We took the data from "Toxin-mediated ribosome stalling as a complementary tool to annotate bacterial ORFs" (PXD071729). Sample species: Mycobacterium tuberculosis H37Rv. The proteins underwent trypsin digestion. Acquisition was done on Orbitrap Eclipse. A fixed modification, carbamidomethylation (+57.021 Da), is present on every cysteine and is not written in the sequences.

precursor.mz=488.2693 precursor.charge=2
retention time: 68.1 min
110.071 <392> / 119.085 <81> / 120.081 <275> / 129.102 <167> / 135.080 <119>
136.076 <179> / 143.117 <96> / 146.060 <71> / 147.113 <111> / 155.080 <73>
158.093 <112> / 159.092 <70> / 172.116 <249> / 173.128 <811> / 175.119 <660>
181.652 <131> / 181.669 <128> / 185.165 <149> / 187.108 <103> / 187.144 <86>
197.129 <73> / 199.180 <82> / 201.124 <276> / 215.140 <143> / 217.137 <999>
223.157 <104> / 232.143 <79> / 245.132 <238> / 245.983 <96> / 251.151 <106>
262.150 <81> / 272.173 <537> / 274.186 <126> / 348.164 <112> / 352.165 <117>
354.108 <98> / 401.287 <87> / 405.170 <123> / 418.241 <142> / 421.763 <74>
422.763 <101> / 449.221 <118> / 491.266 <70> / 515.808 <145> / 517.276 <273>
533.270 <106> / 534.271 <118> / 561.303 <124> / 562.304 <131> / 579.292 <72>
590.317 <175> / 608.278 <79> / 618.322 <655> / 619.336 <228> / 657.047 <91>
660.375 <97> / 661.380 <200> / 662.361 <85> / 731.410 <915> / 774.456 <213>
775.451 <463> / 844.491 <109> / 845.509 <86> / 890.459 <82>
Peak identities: 175.119 [y1+] | 517.276 [y5+] | 618.322 [y6+] | 731.410 [y7+] | 844.491 [y8+] | 245.132 [b2+] | 158.093 [y1-NH3+] | 217.137 [a2+]
Proposed peptides:
- MIITGLGDR | secure
Modifications: none
Formula: C41H74N12O13S
Calculated mass: 974.5219 Da
Mass error: +2.2 ppm
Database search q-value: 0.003
Protein: Conserved protein (Rv0293c, O53697)
Position in protein: 343-351
Neutral mass: 974.524 Da